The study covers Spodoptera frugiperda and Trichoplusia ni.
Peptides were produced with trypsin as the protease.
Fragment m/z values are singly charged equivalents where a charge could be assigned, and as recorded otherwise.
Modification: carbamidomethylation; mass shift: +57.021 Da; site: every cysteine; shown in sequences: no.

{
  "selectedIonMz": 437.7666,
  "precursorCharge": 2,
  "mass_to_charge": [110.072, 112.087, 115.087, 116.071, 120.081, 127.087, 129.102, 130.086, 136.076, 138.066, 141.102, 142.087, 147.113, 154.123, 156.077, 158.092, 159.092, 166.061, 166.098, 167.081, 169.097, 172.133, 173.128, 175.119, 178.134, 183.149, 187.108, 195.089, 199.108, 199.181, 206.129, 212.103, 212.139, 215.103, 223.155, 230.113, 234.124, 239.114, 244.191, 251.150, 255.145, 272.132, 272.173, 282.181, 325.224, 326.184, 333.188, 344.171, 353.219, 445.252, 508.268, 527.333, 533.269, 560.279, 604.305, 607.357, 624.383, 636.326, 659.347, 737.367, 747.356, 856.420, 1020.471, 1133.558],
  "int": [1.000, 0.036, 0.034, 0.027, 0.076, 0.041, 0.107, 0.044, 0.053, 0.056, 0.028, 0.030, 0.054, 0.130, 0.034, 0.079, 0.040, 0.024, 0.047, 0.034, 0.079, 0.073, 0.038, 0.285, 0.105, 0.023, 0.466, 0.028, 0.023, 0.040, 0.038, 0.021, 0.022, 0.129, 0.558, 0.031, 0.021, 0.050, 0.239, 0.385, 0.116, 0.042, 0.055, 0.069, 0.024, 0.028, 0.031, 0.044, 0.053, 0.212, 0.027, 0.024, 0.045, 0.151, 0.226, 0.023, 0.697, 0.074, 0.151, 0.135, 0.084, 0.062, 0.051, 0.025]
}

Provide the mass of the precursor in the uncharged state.
The value is 873.519 Da, the product of (m/z − 1.00728) and 2.

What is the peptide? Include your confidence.
HLPALAPR (0.95)

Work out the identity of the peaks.
110.072 [immonium H]; 112.087 [immonium R-NH3]; 141.102 [PA-CO internal]; 158.092 [y1-NH3+]; 169.097 [PA internal]; 175.119 [y1+]; 223.155 [a2+]; 251.150 [b2+]; 255.145 [y2-NH3+]; 272.173 [y2+]; 282.181 [LPA internal]; 326.184 [y3-NH3+]; 353.219 [PALA internal]; 527.333 [y5+]; 607.357 [y6-NH3+]; 624.383 [y6+]

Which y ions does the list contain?
y1, y2, y5 and y6.

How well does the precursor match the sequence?
The theoretical m/z is 437.7665, which gives an error of +0.2 ppm.

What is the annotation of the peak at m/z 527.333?
m/z 527.333 corresponds to y5+, i.e. the last 5 residues (ALAPR), charge 1+.

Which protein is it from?
E3 ubiquitin-protein ligase (LOC118269043, A0A9R0E0R1, Spodoptera frugiperda), residues 276 to 283; it is shared, with other genes numbering 2.